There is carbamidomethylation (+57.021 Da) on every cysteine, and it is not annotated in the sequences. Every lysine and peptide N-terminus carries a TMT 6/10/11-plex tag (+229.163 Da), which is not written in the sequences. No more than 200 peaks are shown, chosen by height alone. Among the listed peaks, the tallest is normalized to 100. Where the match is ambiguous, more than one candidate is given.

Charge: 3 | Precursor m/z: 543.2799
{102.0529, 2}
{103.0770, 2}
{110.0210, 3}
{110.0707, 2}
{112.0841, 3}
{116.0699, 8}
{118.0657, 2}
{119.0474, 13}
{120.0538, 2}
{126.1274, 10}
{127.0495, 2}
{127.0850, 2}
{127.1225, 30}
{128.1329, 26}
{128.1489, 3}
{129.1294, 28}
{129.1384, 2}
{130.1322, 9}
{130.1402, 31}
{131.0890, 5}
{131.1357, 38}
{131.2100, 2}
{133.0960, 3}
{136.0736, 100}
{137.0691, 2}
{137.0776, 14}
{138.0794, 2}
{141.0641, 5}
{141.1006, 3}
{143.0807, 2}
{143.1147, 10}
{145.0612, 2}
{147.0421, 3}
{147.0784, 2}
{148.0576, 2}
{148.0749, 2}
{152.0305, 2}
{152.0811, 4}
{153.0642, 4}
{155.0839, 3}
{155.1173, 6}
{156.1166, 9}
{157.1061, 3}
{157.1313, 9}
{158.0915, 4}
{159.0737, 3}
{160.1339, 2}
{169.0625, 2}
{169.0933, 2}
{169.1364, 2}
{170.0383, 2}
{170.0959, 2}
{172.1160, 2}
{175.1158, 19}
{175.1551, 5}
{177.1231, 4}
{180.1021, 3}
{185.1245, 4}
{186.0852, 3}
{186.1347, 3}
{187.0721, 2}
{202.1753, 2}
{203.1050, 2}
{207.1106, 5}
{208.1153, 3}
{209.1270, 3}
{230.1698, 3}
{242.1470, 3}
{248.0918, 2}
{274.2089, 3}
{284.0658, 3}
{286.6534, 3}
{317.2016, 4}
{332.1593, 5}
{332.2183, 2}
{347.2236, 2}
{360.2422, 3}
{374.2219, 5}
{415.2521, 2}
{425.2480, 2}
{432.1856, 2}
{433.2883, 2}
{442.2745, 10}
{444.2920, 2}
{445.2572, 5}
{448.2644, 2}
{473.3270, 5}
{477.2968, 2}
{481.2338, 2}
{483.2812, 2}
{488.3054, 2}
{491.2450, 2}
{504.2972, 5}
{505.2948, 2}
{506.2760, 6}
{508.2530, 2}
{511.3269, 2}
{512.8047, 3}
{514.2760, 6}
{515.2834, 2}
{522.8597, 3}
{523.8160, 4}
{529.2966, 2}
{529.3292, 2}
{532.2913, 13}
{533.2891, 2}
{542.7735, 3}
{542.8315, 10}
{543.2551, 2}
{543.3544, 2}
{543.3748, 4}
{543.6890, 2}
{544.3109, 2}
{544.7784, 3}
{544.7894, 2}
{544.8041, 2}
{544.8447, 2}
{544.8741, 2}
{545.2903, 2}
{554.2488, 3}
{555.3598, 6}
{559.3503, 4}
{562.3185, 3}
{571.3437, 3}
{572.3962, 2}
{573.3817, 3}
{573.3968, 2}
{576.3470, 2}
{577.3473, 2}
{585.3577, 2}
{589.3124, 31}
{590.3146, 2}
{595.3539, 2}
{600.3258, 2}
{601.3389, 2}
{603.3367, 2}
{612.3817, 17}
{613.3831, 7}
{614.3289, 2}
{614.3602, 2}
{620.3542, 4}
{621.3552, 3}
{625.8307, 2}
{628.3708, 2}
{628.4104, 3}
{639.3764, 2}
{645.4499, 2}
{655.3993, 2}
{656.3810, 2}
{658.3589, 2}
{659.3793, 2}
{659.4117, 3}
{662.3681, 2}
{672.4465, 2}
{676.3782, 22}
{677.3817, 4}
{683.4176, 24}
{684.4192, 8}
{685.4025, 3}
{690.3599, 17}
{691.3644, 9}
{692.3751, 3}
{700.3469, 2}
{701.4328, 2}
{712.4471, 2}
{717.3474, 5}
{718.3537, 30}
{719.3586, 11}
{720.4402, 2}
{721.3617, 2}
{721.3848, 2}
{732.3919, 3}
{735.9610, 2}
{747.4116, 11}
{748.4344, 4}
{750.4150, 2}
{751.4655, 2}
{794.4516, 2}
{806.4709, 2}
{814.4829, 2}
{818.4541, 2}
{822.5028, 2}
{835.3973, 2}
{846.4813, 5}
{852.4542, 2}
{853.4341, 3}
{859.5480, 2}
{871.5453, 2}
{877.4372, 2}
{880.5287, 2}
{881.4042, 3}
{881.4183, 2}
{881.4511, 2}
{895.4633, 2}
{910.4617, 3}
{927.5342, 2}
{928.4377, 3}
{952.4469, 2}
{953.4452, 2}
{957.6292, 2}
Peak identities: 175.1158 y1 +R, 506.2760 y4 +M(+15.99)AI, 676.3782 y6 +GL, 747.4116 y7 +A, 317.2016 b1 +S, 374.2219 b2 +G, 445.2572 b3 +A, 532.2913 b4 +S, 589.3124 b5 +G, 718.3537 b6 +E, 881.4042 b7 +Y, 952.4469 b8 +A, 157.1061 y1-H2O, 158.0915 y1-NH3, 442.2745 y4-CH4SO, 555.3598 y5-CH4SO, 612.3817 y6-CH4SO, 683.4176 y7-CH4SO, 846.4813 y8-CH4SO, 514.2760 b4-H2O, 700.3469 b6-H2O, 504.2972 a4, 690.3599 a6, 127.0495 SG-H2O internal, 145.0612 SG internal, 187.0721 GE internal, 242.1470 AGL internal, 136.0736 Y immonium, 230.1698 cleaved tag, 126.1274 reporter, 127.1225 reporter, 128.1329 reporter, 129.1294 reporter, 129.1384 reporter, 130.1322 reporter, 130.1402 reporter, 131.1357 reporter, 137.0776 Y immonium isotope, 138.0794 Y immonium 2nd isotope, 515.2834 b4-H2O isotope, 590.3146 b5 isotope, 613.3831 y6-CH4SO isotope, 677.3817 y6 isotope, 684.4192 y7-CH4SO isotope, 691.3644 a6 isotope, 719.3586 b6 isotope, 953.4452 b8 isotope
Peptide: SGASGEYAGLM(+15.99)AIR 99%
Mods: oxidation on M11 | Molecular formula: C66[13C]4H115N18[15N]O23S | Mass error: -3.7 ppm | Explained intensity: 58% | Cleavages seen: 10 of 13 | Protein: Glycine cleavage system P protein (HaLaN_19297, A0A699ZT26) | Order not fixed by the main ion series: G9-L10, M11-I13

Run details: The study profiles the proteins of extracellular vesicles isolated from the culture medium of the microalga Haematococcus pluvialis at three growth stages (green vegetative motile, green nonmotile, red nonmotile cyst), grown under high light and sodium acetate stress. Two biological replicates per stage were TMT-labelled, pooled, and fractionated by HPLC before LC-MS/MS. Sample details: organism: Haematococcus pluvialis; material: extracellular vesicles from culture medium; treatment: high light (350 µmol/m2/s) and sodium acetate (45 mM) stress; extract: exosome protein extraction kit, tryptic peptides; method: TMT labelling, HPLC fractionation, LC-MS/MS. The enzyme used for digestion was trypsin.